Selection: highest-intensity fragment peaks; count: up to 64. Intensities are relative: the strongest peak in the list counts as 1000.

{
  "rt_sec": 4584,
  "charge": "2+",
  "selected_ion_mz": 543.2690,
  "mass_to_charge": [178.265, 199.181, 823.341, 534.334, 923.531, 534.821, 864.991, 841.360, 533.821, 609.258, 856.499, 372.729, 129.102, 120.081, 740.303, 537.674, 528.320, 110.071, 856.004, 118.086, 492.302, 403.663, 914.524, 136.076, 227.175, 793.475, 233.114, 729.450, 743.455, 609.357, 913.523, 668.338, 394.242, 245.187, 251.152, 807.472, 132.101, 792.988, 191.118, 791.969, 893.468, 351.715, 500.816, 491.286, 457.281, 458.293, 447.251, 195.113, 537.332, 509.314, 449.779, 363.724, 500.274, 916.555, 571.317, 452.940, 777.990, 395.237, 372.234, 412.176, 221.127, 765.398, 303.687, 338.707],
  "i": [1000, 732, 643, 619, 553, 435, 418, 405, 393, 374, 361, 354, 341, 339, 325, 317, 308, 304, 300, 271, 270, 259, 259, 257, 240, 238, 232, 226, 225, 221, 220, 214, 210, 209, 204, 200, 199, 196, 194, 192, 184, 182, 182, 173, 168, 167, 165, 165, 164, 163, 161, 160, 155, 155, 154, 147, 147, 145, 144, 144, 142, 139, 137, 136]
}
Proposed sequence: HLDDQMTLL (98%)
Formula: C46H76N12O16S
Monoisotopic mass: 1084.5223 Da
Error: +1.1 ppm
Cleavages seen: 5 of 8
From protein: Glucocorticoid receptor (NR3C1, P04150)
Position in protein: 588-596
Precursor neutral mass: 1084.523 Da
Order not fixed by the main ion series: H1-L2, D3-Q5
Fragment assignments: 132.101: y(1), 245.187: y(2), 251.152: b(2), 609.258: b(5), 740.303: b(6), 841.360: b(7), 227.175: y(2)-H2O, 823.341: b(7)-H2O, 412.176: b(7)-H2O 2+, 110.071: Imm-H

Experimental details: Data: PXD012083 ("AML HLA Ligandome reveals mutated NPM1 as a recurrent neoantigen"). Sample species: Homo sapiens. Conditions of this sample: clinical group: acute myeloid leukemia; extract: HLA-bound peptides (immunoprecipitation). Sample preparation did not include digestion with a protease. Frag. method: HCD.